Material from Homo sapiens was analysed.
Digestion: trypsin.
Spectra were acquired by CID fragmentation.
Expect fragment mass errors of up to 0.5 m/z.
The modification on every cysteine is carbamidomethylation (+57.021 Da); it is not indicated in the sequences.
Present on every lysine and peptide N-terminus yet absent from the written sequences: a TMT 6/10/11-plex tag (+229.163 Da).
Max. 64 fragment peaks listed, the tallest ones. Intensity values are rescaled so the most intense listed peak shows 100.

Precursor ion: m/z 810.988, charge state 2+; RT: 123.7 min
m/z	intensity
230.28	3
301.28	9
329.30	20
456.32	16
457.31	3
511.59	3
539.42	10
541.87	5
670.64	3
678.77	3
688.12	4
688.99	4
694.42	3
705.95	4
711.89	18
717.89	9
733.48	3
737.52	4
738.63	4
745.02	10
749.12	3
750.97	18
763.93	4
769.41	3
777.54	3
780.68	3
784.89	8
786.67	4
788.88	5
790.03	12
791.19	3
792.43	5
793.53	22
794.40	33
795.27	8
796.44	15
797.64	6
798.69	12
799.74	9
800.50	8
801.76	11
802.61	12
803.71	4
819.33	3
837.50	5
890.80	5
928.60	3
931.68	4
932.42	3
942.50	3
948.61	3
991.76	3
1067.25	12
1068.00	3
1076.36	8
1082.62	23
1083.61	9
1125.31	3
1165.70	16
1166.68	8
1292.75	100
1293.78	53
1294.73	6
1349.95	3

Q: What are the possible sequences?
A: {"VPLPGPLFDALPR": 0.95}

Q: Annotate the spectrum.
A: y12 = 1292.75; y12 isotope = 1293.78; y10 = 1082.62; b1 = 329.30; y4 = 456.32; b9 = 1165.70; p-H2O++ = 801.76; b3 = 539.42; a1 = 301.28; y10 isotope = 1083.61; b9 isotope = 1166.68; y10++ = 541.87; y4 isotope = 457.31; y8 = 928.60; b11 = 1349.95

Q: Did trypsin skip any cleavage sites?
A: No, none.